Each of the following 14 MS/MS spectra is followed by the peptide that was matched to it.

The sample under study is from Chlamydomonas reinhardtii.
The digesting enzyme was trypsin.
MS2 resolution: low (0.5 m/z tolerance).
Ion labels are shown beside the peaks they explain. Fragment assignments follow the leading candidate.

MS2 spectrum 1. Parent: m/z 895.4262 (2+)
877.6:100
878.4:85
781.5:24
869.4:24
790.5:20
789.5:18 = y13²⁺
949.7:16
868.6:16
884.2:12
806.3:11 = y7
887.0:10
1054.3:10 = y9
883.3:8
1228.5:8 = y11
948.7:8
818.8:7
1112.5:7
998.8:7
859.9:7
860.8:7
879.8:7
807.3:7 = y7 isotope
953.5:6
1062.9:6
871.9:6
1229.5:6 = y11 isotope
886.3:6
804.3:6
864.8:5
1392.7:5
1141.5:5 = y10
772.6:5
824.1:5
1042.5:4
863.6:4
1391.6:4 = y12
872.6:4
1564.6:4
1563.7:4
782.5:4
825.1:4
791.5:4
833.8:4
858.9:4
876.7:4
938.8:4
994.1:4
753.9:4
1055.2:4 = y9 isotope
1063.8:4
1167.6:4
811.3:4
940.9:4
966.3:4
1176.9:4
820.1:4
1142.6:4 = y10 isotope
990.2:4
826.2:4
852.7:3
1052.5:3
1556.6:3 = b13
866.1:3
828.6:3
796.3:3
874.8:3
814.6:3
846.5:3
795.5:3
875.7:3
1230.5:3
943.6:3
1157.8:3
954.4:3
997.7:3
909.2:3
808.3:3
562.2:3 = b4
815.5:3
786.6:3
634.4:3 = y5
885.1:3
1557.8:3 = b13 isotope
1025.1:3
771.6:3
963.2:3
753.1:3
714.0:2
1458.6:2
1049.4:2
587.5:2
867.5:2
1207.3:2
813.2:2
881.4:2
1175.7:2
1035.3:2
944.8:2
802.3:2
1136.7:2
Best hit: VLWYSSTFGDWDVSK
Match probability: 90%
Theoretical neutral mass: 1788.8359 Da
Protein match: Uncharacterized protein (CHLRE_06g251000v5, A8HYQ6)

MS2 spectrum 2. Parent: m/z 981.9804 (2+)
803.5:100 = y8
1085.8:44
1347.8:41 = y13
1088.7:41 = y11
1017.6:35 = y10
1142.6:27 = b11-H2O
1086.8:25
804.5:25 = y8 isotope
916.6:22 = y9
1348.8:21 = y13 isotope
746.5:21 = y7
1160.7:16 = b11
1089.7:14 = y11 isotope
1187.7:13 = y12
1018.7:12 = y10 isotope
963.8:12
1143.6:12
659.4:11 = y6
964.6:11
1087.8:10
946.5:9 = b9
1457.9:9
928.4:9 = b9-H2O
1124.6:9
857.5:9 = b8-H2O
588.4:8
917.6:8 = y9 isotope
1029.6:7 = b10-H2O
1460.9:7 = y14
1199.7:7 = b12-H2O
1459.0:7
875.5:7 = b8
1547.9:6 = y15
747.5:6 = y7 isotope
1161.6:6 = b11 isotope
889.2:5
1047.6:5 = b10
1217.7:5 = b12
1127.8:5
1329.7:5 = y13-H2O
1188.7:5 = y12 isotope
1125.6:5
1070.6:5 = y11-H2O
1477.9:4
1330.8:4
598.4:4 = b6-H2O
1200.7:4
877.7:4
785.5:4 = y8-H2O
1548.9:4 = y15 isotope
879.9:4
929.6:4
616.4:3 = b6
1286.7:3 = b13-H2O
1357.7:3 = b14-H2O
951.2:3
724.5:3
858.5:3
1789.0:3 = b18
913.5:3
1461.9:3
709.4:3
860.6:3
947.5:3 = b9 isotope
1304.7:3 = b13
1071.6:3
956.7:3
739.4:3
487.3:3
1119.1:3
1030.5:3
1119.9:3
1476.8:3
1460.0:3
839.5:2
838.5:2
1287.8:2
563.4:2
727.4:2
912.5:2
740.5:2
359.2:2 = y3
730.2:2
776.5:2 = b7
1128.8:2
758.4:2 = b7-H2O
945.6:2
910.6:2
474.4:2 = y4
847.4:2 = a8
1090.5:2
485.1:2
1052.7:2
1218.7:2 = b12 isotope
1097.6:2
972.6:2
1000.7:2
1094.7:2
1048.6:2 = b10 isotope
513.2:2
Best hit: GETQSIC[Carbamidomethyl]VATLGSANDALR
Match probability: 99%
Theoretical neutral mass: 1961.9477 Da
Protein match: polyribonucleotide nucleotidyltransferase (PNP, Q1G2Y1)

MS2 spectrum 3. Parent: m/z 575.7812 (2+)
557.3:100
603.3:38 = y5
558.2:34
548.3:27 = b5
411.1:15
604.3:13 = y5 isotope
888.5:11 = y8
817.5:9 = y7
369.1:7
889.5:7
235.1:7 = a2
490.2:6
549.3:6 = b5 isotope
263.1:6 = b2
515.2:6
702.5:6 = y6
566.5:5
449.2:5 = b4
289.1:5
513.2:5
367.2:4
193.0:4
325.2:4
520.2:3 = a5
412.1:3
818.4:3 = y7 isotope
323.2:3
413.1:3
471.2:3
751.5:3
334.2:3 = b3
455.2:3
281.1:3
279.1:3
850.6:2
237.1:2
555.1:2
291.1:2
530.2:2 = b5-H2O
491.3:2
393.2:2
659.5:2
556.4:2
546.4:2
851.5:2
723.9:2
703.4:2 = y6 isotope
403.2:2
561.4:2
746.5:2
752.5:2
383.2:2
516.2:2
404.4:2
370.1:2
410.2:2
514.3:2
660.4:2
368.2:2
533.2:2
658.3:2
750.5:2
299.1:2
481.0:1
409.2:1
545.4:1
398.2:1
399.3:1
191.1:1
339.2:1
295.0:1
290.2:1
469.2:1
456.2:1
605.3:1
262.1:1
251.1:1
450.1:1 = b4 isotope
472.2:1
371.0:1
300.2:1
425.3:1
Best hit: DFADVPMLSR
Match probability: 99%
Theoretical neutral mass: 1149.5488 Da

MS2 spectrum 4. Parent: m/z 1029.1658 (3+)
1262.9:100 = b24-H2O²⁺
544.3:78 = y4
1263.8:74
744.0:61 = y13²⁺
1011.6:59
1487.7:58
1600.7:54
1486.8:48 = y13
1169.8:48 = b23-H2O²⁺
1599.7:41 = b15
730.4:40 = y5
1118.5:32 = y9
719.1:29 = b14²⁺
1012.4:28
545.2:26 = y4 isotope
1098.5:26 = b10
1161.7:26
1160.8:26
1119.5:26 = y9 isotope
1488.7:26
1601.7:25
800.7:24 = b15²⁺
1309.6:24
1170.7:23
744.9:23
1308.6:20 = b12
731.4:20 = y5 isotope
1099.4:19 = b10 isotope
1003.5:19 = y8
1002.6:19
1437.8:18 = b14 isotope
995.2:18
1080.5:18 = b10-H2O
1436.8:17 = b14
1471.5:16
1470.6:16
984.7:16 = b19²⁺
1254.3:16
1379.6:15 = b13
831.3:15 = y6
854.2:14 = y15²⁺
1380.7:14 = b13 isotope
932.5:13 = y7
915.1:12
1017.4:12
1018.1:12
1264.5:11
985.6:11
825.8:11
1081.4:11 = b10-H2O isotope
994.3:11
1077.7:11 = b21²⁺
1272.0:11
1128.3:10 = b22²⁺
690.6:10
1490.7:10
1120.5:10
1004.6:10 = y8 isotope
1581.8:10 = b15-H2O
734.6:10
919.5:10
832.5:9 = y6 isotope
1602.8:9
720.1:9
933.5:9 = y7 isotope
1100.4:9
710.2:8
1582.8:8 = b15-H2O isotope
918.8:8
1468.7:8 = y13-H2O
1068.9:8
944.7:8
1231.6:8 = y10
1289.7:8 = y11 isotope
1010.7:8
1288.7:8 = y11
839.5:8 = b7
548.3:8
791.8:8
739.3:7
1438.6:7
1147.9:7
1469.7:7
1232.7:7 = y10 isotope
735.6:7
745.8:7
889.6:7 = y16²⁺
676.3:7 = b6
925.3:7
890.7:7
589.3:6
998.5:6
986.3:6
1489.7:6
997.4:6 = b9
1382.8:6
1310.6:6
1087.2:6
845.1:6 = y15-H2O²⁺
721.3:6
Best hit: C[Carbamidomethyl]PGFLTYGTTPIAGYPTGIDATTWPNWK
Match probability: 99%
Theoretical neutral mass: 3084.4691 Da
Protein match: Vegetative cell wall protein gp1 (GP1, Q9FPQ6)

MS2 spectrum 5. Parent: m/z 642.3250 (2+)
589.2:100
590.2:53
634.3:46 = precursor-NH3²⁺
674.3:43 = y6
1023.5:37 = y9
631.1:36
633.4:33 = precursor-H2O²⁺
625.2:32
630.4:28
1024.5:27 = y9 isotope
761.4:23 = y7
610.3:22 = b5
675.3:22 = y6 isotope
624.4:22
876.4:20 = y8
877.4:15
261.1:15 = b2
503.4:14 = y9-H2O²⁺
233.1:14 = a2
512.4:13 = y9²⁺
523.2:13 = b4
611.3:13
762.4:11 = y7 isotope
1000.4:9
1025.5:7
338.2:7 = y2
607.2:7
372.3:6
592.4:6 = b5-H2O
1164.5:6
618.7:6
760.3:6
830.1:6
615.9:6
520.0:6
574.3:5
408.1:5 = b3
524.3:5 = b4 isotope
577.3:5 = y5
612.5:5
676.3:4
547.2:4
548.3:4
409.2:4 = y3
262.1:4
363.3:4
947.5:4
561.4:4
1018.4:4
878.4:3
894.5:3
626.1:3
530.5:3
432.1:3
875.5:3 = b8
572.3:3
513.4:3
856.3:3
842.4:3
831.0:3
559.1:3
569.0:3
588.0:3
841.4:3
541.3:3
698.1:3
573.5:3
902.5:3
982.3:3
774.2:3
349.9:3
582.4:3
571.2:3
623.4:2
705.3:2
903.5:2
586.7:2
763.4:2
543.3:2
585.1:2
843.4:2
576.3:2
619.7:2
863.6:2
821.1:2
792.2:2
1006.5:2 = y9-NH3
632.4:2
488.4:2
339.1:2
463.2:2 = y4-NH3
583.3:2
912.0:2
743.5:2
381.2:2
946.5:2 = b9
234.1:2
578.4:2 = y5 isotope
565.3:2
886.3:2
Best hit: FLFDSPPAAYR
Match probability: 99%
Theoretical neutral mass: 1282.6346 Da
Protein match: Uncharacterized protein (CHLRE_10g428350v5, A0A2K3D9N2)

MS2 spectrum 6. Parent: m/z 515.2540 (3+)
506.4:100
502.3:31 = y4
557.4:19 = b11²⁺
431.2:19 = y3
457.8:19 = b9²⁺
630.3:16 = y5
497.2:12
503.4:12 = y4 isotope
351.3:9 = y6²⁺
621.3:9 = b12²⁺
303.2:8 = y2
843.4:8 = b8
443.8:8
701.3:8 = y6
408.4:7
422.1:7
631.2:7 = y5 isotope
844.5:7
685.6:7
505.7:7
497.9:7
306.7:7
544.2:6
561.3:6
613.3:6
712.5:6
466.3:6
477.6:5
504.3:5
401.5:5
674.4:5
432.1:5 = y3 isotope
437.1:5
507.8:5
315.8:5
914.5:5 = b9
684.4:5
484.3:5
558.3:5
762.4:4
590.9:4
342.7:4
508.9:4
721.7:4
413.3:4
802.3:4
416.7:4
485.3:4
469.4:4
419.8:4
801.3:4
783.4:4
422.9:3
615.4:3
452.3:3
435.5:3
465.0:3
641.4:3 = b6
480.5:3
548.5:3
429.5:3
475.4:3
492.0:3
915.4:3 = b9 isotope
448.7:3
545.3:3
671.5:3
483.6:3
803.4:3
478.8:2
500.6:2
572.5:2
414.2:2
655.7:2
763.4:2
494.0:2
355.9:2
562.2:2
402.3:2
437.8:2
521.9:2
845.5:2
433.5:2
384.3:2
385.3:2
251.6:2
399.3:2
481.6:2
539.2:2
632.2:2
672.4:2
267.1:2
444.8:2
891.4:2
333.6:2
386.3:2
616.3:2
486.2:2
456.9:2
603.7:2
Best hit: LSTHMAAMAQAQQR
Match probability: 99%
Theoretical neutral mass: 1542.7395 Da
Protein match: Uncharacterized protein (CHLRE_06g278203v5, A0A2K3DP46)

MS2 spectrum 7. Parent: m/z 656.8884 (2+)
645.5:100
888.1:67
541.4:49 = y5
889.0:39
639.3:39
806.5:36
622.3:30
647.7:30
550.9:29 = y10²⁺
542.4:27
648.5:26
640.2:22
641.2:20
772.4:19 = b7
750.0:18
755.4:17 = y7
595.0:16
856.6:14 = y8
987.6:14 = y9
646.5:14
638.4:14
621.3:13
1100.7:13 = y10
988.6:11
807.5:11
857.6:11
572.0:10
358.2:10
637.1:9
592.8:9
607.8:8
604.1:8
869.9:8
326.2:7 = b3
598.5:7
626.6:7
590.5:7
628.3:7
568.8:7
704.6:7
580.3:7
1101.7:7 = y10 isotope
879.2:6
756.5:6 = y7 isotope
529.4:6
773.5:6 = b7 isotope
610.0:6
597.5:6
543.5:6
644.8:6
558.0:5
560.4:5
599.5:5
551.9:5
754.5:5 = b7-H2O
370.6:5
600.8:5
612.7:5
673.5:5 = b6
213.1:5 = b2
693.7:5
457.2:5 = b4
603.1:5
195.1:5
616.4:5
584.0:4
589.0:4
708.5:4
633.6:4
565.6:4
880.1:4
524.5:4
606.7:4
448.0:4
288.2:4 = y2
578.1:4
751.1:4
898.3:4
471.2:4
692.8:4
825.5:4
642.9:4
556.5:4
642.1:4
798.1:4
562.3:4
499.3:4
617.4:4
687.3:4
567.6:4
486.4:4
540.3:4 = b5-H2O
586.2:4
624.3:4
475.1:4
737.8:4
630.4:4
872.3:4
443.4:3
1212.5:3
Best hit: LVLMTDVPGVLR
Match probability: 99%
Theoretical neutral mass: 1311.7584 Da
Protein match: acetylglutamate kinase (CHLRE_01g015000v5, A8HPI1)

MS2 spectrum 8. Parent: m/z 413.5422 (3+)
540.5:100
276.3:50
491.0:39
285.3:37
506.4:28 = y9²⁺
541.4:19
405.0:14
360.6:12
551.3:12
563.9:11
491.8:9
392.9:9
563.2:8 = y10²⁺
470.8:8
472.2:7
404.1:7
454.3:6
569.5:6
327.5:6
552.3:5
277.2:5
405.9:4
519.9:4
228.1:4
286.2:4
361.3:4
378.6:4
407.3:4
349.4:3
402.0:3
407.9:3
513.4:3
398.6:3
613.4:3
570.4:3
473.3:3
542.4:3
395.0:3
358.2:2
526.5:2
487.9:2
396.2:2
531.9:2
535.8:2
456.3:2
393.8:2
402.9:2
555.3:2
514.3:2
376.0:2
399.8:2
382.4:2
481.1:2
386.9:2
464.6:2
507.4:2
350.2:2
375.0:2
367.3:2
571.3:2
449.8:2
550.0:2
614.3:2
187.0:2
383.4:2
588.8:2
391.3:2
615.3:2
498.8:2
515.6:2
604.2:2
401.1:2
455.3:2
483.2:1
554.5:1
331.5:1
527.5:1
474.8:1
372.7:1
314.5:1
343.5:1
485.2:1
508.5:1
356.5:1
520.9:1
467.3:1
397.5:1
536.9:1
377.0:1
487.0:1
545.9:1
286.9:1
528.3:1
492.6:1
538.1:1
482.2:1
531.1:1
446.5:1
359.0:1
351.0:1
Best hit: INALEAEDHAR
Match probability: 85%
Theoretical neutral mass: 1237.6051 Da
Protein match: NUA/TPR/MLP1-2-like domain-containing protein (CHLRE_11g468356v5, A0A2K3D847)

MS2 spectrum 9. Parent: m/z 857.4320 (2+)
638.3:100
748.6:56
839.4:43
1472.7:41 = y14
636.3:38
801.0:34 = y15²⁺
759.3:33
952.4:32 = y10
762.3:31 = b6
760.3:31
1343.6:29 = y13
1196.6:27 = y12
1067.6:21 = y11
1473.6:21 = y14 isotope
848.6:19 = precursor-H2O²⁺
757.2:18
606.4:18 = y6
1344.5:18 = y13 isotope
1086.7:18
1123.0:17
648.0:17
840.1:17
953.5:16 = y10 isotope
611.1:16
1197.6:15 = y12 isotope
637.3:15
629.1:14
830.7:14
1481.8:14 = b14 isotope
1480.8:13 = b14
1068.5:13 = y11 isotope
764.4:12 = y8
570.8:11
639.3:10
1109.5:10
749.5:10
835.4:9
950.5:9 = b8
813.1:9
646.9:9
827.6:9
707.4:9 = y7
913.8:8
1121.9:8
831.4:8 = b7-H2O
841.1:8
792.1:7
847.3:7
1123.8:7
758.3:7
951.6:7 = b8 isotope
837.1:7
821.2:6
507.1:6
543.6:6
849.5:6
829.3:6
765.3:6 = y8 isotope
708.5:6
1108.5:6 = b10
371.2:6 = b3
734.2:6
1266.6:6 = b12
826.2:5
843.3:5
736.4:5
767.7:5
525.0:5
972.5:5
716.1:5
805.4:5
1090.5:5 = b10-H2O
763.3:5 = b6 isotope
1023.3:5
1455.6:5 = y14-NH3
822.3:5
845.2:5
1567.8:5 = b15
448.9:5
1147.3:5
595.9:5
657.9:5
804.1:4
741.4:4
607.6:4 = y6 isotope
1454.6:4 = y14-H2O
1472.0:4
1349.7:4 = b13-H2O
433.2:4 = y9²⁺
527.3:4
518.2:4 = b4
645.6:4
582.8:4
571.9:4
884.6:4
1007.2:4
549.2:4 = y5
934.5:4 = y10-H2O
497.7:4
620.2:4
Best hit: IKEFEDSTGTGTTISK
Match probability: 99%
Theoretical neutral mass: 1712.8469 Da
Protein match: Uncharacterized protein (CHLRE_04g217914v5, A0A2K3DTF4)

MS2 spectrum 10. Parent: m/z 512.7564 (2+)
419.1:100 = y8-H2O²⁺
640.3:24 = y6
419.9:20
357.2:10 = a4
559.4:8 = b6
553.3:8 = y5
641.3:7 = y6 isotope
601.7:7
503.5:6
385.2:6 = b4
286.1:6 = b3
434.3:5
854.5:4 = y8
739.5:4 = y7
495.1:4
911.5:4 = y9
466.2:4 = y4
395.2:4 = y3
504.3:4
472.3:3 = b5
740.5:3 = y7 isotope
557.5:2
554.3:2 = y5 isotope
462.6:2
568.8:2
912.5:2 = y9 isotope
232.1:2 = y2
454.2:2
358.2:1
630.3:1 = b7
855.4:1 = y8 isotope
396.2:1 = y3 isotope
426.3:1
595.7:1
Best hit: IGDVSSAYGR
Match probability: 99%
Theoretical neutral mass: 1023.4985 Da

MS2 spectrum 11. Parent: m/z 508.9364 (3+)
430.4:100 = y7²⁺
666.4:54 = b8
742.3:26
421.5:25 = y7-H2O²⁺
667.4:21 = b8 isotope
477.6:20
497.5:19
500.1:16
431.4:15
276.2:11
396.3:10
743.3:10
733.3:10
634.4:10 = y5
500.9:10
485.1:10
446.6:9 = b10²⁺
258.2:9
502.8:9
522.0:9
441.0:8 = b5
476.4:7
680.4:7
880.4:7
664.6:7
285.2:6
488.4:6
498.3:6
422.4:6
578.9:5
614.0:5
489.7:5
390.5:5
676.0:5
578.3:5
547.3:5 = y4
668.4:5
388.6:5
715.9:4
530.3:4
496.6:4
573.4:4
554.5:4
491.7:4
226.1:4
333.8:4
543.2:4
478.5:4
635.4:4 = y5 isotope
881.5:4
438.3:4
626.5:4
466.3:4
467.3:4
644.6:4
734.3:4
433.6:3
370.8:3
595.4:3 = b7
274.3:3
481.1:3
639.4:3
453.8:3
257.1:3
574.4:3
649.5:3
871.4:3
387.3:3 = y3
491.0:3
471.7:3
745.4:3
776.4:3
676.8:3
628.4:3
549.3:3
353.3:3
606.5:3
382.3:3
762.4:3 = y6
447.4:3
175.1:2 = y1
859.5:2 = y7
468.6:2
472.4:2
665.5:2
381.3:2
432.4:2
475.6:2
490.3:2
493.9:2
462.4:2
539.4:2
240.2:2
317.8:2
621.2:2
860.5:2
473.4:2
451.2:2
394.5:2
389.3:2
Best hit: KGPSAPGAPQSC[Carbamidomethyl]IVR
Match probability: 99%
Theoretical neutral mass: 1523.7878 Da
Protein match: RRM domain-containing protein (CHLRE_09g395436v5, A0A2K3DEI3)

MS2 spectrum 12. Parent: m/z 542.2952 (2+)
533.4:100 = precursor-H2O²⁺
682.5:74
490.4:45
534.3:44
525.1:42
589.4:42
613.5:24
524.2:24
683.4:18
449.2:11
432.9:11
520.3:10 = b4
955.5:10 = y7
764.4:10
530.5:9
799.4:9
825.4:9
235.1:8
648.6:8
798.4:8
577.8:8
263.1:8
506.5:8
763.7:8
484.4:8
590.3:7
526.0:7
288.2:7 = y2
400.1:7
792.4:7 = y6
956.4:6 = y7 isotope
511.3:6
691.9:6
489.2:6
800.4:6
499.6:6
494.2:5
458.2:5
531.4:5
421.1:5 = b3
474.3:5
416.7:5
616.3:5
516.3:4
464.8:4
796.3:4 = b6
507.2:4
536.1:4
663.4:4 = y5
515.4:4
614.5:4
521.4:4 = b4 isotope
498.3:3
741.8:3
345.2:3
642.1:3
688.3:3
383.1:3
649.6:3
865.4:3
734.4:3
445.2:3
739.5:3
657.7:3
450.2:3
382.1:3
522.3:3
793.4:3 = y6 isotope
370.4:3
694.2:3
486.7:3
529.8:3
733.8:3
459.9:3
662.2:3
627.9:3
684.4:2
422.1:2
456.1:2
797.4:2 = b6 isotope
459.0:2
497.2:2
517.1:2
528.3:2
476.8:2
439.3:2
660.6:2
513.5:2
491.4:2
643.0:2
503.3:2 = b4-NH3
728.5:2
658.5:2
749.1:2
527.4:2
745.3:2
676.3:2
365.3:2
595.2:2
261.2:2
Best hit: KYEVFELR
Match probability: 90%
Theoretical neutral mass: 1082.5760 Da
Protein match: Protein kinase domain-containing protein (CHLRE_07g337300v5, A0A2K3DKA8)

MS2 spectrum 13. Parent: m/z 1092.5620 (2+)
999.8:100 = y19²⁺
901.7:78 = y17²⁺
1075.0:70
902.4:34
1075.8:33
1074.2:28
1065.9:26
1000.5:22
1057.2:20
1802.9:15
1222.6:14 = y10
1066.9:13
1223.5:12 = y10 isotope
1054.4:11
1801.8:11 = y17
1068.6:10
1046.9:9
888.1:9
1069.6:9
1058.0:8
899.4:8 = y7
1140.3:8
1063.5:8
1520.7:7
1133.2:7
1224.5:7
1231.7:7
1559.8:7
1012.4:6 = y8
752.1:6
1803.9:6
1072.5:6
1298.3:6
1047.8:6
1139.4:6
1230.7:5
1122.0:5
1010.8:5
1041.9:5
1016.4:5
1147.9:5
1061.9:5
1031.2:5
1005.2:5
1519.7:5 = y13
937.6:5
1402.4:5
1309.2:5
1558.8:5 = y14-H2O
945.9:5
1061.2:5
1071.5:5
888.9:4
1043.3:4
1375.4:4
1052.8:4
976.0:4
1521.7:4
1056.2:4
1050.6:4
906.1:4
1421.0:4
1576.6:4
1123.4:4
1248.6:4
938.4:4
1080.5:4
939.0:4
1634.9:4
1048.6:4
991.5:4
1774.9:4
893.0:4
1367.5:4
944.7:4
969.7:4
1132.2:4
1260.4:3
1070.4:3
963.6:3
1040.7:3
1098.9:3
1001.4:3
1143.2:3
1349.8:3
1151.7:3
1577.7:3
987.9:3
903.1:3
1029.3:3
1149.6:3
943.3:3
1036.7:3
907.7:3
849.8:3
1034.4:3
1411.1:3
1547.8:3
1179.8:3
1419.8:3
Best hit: SVPVPAGGPSLPILC[Carbamidomethyl]SFWDGK
Match probability: 90%
Theoretical neutral mass: 2183.1085 Da

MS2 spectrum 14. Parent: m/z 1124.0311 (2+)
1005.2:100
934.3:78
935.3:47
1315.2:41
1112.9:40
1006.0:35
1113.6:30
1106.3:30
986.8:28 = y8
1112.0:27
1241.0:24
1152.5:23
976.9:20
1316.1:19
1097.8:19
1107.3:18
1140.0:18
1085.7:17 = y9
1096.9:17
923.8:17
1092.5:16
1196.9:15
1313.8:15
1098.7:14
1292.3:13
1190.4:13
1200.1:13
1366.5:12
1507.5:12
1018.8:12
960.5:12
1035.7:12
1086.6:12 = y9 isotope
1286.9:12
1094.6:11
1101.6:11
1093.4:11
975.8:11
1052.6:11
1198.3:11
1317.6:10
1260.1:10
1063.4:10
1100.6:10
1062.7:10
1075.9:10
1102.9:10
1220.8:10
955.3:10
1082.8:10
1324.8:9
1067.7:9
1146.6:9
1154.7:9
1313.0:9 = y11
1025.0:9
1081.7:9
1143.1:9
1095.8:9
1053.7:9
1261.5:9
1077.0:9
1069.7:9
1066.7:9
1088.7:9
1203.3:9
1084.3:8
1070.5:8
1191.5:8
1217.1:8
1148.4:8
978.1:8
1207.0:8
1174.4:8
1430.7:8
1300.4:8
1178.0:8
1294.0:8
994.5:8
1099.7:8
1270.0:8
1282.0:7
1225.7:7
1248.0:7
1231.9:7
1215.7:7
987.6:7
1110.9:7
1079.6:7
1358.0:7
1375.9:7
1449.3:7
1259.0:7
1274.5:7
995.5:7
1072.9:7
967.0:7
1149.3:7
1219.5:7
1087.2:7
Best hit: DASSDDSAWNLVLQEEQIAR
Match probability: 90%
Theoretical neutral mass: 2246.0451 Da
Protein match: Peptidase M11 gametolysin domain-containing protein (CHLRE_03g144564v5, A8J363)